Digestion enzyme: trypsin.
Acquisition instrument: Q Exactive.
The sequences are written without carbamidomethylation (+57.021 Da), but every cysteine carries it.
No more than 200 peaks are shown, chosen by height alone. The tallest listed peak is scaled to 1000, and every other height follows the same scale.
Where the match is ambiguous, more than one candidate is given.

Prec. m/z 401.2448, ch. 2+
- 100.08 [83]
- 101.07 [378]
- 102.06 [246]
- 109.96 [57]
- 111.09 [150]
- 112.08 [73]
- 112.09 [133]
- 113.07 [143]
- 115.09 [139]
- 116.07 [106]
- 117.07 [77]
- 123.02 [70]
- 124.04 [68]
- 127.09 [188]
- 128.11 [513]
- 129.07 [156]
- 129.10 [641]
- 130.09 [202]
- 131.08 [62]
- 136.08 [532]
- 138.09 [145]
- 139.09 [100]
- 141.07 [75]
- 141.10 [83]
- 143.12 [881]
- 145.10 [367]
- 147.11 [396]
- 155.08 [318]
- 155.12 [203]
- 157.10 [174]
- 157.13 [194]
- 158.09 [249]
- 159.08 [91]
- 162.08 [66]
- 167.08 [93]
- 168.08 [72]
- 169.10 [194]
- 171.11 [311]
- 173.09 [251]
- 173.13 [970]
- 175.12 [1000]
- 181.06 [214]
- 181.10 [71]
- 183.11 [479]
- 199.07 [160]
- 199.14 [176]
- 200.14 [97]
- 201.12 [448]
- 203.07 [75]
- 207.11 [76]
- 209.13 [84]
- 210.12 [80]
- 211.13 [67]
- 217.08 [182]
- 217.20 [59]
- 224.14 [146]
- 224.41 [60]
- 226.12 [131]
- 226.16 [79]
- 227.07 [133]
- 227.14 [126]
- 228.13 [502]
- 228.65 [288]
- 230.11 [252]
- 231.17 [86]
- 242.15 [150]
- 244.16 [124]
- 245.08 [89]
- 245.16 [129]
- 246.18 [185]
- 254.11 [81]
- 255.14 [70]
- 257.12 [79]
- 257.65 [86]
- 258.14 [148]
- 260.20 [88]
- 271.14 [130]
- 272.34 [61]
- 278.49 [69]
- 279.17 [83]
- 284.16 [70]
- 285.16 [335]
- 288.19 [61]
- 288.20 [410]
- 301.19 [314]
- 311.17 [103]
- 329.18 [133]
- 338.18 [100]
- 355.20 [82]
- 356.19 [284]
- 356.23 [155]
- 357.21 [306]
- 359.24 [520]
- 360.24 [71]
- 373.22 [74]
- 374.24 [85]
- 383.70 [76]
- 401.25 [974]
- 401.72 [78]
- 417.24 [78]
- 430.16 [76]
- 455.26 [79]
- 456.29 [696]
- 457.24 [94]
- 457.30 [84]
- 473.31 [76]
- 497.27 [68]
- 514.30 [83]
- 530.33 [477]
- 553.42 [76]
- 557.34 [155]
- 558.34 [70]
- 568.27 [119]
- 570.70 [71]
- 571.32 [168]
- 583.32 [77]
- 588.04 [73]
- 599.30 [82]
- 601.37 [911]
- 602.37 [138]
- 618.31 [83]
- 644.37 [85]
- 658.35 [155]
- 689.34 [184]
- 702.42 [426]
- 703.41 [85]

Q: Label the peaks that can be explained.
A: 147.11 = y1 +K; 246.18 = y2 +V; 374.24 = y3 +Q; 473.31 = y4 +V; 530.33 = y5 +G; 601.37 = y6 +A; 301.19 = y6(2+); 702.42 = y7 +T; 201.12 = b2 +VT; 329.18 = b4 +AG; 129.10 = y1-18; 130.09 = y1-17; 356.23 = y3-18; 357.21 = y3-17; 183.11 = b2-18; 311.17 = b4-18; 173.13 = a2; 244.16 = a3; 228.13 = internal-AGV; 230.11 = internal-TAG; 285.16 = internal-GVQ; 356.19 = internal-AGVQ; 101.07 = imm Q; 602.37 = y6 isotope; 703.41 = y7 isotope

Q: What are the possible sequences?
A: VTAGVQVK
Probability: 99%

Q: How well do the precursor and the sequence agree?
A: That is an error of -0.7 ppm, since the calculated m/z is 401.2451.

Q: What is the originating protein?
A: Bm5654, isoform c (Bm5654, A0A1P6C580), residues 253 to 260; number of other genes with the same peptide: 1.

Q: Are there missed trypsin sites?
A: None.